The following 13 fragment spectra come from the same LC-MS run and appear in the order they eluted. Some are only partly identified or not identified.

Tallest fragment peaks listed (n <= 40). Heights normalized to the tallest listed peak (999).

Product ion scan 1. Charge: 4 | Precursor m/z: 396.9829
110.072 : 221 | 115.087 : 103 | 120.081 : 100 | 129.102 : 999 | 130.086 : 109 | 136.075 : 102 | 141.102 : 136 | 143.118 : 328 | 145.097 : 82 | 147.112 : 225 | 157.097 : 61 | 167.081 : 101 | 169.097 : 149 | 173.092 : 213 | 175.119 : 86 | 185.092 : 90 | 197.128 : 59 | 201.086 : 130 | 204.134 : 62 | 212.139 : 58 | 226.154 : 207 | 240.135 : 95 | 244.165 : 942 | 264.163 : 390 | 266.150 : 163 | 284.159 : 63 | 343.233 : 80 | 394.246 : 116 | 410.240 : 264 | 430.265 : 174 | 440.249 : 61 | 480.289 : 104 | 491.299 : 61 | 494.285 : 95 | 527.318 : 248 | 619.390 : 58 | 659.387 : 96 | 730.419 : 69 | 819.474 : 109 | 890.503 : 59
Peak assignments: 147.112 = y1; 244.165 = y2; 343.233 = y3; 430.265 = y4; 527.318 = y5; 264.163 = y5^2; 201.086 = b2; 819.474 = b8; 410.240 = b8^2; 494.285 = b10^2; 129.102 = y1-H2O; 130.086 = y1-NH3; 226.154 = y2-H2O; 730.419 = b7-H2O; 173.092 = a2; 141.102 = PA-CO internal; 157.097 = PS-CO internal; 167.081 = PS-H2O internal; 169.097 = PA internal; 185.092 = PS internal; 197.128 = VP internal; 240.135 = APA internal; 266.150 = PPA internal; 284.159 = PSV internal; 394.246 = KPPA internal; 491.299 = PKPPA internal
Top hit: AEKPKPPAPAAPSVPK
ID confidence: 0.75
Alternative assignments: none

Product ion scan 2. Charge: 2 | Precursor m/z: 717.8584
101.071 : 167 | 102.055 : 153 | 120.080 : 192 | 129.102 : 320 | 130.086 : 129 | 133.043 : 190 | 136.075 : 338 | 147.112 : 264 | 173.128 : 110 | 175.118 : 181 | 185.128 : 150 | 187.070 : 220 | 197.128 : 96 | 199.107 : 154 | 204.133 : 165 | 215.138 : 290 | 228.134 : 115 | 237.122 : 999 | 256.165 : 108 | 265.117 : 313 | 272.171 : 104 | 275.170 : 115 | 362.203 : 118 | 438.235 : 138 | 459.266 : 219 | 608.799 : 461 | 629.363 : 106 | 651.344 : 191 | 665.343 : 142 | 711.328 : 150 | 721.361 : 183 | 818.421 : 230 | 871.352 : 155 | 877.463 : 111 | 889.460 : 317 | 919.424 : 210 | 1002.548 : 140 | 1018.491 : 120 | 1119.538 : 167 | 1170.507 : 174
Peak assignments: 147.112 = y1; 275.170 = y2; 362.203 = y3; 877.463 = y8; 129.102 = y1-H2O; 130.086 = y1-NH3; 102.055 = a1; 215.138 = a2; 101.071 = imm(Q)
Top hit: ELGEQSSLDLSQK as its M+1 isotope
ID confidence: 0.75
Alternative assignments: none

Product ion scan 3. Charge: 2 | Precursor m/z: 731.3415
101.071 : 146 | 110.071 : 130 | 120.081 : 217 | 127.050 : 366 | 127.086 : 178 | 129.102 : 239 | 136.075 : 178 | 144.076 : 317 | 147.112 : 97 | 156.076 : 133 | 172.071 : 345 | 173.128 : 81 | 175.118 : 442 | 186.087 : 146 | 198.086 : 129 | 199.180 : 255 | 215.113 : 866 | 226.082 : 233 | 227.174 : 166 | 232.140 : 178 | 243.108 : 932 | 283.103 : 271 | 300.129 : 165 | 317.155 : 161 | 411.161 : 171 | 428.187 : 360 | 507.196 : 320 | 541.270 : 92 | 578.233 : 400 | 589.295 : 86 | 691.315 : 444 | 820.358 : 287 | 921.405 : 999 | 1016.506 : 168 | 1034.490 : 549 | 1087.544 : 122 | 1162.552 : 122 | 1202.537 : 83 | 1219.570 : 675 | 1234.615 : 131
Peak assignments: 175.118 = y1; 507.196 = y4; 578.233 = y5; 691.315 = y6; 820.358 = y7; 921.405 = y8; 1034.490 = y9; 1162.552 = y10; 1219.570 = y11; 172.071 = b1; 243.108 = b2; 300.129 = b3; 428.187 = b4; 541.270 = b5; 1202.537 = y11-NH3; 226.082 = b2-NH3; 283.103 = b3-NH3; 411.161 = b4-NH3; 144.076 = a1; 215.113 = a2; 186.087 = GQ internal; 101.071 = imm(Q)
Top hit: (cam)-NAGQITELAGC(cam)DR
ID confidence: 0.70
Alternative assignments: none

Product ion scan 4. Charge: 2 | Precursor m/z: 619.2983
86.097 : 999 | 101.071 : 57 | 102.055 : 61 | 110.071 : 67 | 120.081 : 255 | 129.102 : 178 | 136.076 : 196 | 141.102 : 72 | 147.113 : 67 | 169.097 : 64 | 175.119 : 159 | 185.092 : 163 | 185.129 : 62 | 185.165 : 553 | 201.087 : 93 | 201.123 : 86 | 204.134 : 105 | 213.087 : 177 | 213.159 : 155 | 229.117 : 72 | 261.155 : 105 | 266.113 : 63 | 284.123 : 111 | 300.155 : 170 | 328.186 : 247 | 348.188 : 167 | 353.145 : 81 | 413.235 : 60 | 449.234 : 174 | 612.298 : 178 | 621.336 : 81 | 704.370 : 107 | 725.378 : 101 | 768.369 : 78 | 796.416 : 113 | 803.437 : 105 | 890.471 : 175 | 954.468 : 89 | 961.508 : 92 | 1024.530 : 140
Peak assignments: 175.119 = y1; 621.336 = y4; 768.369 = y5; 954.468 = y7; 213.087 = b2; 284.123 = b3; 704.370 = y5-CH4SO; 803.437 = y6-CH4SO; 890.471 = y7-CH4SO; 961.508 = y8-CH4SO; 266.113 = b3-H2O; 353.145 = b4-H2O; 185.092 = a2; 86.097 = imm(L/I); 120.081 = imm(F)
Top hit: DPASVM(ox)FE(cam)LR
ID confidence: 0.70
Alternative assignments: none

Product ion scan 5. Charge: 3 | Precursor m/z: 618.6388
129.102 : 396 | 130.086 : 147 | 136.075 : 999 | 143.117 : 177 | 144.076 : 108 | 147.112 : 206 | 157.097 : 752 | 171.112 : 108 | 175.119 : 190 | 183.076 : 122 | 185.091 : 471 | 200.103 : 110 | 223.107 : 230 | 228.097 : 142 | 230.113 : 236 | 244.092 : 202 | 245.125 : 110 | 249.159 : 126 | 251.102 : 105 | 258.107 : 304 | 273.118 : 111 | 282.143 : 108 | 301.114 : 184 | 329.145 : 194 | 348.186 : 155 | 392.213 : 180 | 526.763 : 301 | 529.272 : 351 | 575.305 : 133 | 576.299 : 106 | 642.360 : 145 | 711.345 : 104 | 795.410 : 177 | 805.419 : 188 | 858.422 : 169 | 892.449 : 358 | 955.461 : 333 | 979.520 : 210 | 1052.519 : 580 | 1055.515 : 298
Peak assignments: 147.112 = y1; 392.213 = y4; 529.272 = y5; 642.360 = y6; 805.419 = y7; 892.449 = y8; 1055.515 = y9; 273.118 = b2; 129.102 = y1-H2O; 130.086 = y1-NH3; 144.076 = a1; 245.125 = a2; 301.114 = NEG internal; 136.075 = imm(Y)
Top hit: (cam)-NTNEGLIYSYIHTGSK
ID confidence: 0.70
Alternative assignments: none

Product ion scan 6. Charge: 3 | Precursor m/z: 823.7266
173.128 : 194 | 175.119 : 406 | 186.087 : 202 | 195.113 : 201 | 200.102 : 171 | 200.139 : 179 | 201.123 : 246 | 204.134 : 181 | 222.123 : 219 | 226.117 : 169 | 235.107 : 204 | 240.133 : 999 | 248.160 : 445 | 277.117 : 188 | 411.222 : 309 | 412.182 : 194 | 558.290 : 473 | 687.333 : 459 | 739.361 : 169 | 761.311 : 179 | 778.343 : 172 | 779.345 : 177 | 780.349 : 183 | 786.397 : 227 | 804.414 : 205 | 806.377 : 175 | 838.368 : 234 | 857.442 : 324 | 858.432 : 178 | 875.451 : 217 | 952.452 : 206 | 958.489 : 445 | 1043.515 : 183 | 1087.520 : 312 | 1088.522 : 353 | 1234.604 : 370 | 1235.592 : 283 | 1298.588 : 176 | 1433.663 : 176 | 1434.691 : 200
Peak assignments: 248.160 = y2; 411.222 = y3; 558.290 = y4; 687.333 = y5; 786.397 = y6; 857.442 = y7; 958.489 = y8; 1087.520 = y9; 1234.604 = y10; 806.377 = b14^2; 240.133 = b2-H2O; 412.182 = b4-H2O; 761.311 = b7-H2O; 1088.522 = b10-H2O; 200.102 = QA internal; 235.107 = AY internal; 277.117 = FE internal
Top hit: EKGDDAYKQAQFETAVEFYTK as its M+1 isotope
ID confidence: 0.90
Alternative assignments: none
Calculated monoisotopic mass: 2467.1543 Da

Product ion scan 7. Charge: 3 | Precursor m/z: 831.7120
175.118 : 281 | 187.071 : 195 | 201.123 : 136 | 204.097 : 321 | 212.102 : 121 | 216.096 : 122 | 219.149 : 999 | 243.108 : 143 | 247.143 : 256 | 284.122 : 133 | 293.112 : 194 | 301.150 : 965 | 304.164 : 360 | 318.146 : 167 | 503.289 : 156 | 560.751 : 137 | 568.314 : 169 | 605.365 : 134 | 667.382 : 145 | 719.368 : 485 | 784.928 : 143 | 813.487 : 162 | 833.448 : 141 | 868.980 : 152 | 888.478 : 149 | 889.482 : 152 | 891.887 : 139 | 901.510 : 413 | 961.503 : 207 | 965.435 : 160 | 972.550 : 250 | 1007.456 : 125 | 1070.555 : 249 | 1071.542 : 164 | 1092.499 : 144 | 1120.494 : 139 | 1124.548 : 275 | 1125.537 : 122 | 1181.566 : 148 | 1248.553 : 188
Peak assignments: 503.289 = y4; 719.368 = y6; 961.503 = y8; 1124.548 = y9; 891.887 = y14^2; 965.435 = y15^2; 247.143 = b2; 304.164 = b3; 201.123 = y2-NH3; 219.149 = a2; 318.146 = GLM(ox) internal
Top hit: FVGLM(ox)FDED(cam)NQYELSEERAK
ID confidence: 0.10
Alternative assignments: FVGLM(ox)FD(cam)EDNQYELSEERAK (prob. 0.10); FVGLM(ox)FDE(cam)DNQYELSEERAK (prob. 0.10)
Localization is not certain.

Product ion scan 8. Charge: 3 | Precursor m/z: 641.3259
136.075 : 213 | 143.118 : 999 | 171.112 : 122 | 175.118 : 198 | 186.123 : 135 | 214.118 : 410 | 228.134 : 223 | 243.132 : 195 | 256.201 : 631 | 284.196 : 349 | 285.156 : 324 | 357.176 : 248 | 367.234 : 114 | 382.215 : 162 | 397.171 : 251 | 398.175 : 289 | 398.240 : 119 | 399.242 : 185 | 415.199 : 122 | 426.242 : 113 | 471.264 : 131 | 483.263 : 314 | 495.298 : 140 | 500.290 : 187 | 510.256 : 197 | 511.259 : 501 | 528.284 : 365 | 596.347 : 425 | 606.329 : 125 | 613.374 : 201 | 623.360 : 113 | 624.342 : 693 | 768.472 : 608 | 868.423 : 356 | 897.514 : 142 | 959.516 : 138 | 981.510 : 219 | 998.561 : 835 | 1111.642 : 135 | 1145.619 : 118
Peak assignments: 868.423 = y7; 981.510 = y8; 214.118 = b2; 186.123 = a2
Top hit: VNVGDELDVIGLDQNH(cam)K
ID confidence: 0.25
Alternative assignments: VNVGDELDVIGLD(cam)QNHK (prob. 0.10)
Localization is not certain.

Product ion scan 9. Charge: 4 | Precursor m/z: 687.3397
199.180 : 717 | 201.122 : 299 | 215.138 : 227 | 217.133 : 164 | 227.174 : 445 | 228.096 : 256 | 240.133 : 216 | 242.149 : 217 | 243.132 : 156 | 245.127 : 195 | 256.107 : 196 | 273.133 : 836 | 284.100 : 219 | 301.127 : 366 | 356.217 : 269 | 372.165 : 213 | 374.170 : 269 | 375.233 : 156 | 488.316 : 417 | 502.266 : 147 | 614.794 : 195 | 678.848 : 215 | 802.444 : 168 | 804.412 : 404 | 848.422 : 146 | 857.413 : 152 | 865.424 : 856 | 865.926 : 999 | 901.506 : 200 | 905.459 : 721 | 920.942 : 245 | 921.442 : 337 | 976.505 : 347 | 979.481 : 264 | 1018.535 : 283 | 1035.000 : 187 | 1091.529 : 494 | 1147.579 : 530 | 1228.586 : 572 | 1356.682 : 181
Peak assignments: 375.233 = y3; 488.316 = y4; 804.412 = y7; 905.459 = y8; 976.505 = y9; 1091.529 = y10; 1228.586 = y11; 614.794 = y11^2; 1356.682 = y12; 678.848 = y12^2; 865.424 = y15^2; 979.481 = y17^2; 301.127 = b2; 372.165 = b3; 857.413 = b23^3; 245.127 = y2-NH3; 920.942 = y16-H2O^2; 921.442 = y16-NH3^2; 1035.000 = y18-NH3^2; 284.100 = b2-NH3; 273.133 = a2; 199.180 = LL-CO internal; 201.122 = SL internal; 227.174 = LL internal; 242.149 = LQ internal; 374.170 = EPF internal; 502.266 = PFEK internal; 865.926 = y15^2 isotope
Top hit: NWASSLQVEPFEKHDATSNDLLSR as its M+2 isotope
ID confidence: 0.99
Alternative assignments: none
Calculated monoisotopic mass: 2743.3202 Da

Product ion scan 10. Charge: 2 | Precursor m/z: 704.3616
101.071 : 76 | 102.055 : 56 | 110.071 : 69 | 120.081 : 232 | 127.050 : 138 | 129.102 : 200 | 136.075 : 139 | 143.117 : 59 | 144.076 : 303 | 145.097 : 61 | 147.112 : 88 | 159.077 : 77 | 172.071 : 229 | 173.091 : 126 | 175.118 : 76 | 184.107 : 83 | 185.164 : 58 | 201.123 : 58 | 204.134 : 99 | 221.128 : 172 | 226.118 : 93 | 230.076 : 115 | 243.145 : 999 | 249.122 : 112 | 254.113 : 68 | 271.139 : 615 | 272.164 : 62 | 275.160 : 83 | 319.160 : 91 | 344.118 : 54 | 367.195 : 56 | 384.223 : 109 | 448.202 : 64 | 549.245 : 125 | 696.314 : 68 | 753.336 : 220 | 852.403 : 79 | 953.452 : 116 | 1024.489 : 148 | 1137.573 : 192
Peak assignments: 147.112 = y1; 204.134 = y2; 319.160 = y3; 448.202 = y4; 549.245 = y5; 696.314 = y6; 753.336 = y7; 852.403 = y8; 953.452 = y9; 1024.489 = y10; 1137.573 = y11; 172.071 = b1; 271.139 = b2; 384.223 = b3; 129.102 = y1-H2O; 254.113 = b2-NH3; 367.195 = b3-NH3; 144.076 = a1; 243.145 = a2; 145.097 = AT-CO internal; 173.091 = AT internal; 201.123 = TV internal; 221.128 = FT-CO internal; 249.122 = FT internal; 102.055 = imm(E); 120.081 = imm(F)
Top hit: (cam)-NVLATVGFTEDGK
ID confidence: 0.80
Alternative assignments: none

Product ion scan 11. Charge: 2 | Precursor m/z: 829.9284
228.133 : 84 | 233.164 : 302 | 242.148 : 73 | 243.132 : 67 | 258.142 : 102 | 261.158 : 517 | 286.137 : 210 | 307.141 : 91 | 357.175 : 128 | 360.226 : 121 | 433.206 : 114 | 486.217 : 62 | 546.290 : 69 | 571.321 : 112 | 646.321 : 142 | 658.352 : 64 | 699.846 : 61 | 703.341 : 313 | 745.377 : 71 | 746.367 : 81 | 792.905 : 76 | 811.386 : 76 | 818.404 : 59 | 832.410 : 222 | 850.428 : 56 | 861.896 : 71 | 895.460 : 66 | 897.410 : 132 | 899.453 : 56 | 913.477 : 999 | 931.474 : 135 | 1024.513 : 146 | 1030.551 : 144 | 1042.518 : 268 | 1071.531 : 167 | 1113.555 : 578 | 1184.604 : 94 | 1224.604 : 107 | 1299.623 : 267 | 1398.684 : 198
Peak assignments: 307.141 = y2; 646.321 = y5; 703.341 = y6; 913.477 = y8; 1042.518 = y9; 1113.555 = y10; 1299.623 = y11; 1398.684 = y12; 699.846 = y12^2; 261.158 = b2; 360.226 = b3; 546.290 = b4; 746.367 = b6; 895.460 = y8-H2O; 1024.513 = y9-H2O; 233.164 = a2; 243.132 = EL internal; 258.142 = VE(cam)-CO internal; 286.137 = VE(cam) internal; 357.175 = VE(cam)A internal; 433.206 = FVE(cam) internal; 486.217 = VE(cam)AE internal
Top hit: LFVE(cam)AEPLGPELC(cam)K
ID confidence: 0.90
Alternative assignments: none
Calculated monoisotopic mass: 1657.8385 Da

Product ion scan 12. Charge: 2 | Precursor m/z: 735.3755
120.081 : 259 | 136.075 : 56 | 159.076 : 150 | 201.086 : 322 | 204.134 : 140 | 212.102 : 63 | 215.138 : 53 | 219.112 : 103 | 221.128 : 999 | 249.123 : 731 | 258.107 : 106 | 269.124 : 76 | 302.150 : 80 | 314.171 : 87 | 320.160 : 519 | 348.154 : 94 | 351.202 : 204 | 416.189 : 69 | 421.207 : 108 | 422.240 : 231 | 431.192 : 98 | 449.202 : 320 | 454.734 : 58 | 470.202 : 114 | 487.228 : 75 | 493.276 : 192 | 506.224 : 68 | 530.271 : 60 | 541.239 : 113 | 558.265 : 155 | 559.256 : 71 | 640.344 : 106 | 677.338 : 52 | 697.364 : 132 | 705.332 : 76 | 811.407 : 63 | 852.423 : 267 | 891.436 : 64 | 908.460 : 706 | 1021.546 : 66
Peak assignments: -
Top hit: unassigned

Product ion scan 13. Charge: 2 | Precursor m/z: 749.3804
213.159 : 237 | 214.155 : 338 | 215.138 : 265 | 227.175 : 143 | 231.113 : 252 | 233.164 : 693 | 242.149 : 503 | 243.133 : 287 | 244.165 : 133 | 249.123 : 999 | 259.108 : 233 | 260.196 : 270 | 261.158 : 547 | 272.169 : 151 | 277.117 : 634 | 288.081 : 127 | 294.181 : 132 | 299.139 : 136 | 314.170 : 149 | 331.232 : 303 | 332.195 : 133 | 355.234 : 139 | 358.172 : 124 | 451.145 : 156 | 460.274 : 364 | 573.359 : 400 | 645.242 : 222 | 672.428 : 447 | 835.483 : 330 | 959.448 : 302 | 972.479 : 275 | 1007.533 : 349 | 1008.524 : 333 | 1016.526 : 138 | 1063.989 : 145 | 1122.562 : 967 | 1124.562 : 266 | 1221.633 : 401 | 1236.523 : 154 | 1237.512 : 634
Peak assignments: 260.196 = y2; 331.232 = y3; 460.274 = y4; 573.359 = y5; 672.428 = y6; 835.483 = y7; 1007.533 = y8; 1122.562 = y9; 1221.633 = y10; 277.117 = b2; 259.108 = b2-H2O; 358.172 = b3-H2O; 645.242 = b5-H2O; 249.123 = a2; 213.159 = VL internal; 215.138 = LE-CO internal; 243.133 = LE internal; 288.081 = DD(cam) internal; 314.170 = LEA internal; 451.145 = DD(cam)Y internal
Top hit: EFVDD(cam)YVLEAIK
ID confidence: 0.75
Alternative assignments: none

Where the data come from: The sample originates from Phaeodactylum tricornutum. Conditions of this sample: material: cells. The digest was prepared with trypsin. The measurements were made on Q Exactive Plus.